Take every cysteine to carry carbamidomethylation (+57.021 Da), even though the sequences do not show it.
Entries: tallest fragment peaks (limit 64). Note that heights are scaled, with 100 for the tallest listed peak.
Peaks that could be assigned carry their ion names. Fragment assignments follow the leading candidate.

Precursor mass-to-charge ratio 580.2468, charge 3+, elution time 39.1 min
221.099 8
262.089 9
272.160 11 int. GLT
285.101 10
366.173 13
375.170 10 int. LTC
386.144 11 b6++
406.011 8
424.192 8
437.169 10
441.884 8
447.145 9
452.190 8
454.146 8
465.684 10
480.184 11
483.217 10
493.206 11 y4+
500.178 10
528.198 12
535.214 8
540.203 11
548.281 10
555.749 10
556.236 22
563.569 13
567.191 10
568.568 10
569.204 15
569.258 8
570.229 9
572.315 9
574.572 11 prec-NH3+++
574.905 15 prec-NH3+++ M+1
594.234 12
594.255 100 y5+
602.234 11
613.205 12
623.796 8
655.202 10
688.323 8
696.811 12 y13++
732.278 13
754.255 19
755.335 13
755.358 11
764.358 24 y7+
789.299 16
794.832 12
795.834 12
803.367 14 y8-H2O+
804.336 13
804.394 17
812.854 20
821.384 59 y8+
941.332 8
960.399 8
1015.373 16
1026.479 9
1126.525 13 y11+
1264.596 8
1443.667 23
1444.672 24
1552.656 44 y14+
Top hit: WCEHTGFGGLTCEGK, 99%
Formula: C74H107N21O24S2
Precursor error: -3.1 ppm
Explained intensity: 36%
Observed mass: 1737.719 Da

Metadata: The proteins were cleaved with trypsin. Acquisition was done on timsTOF Pro.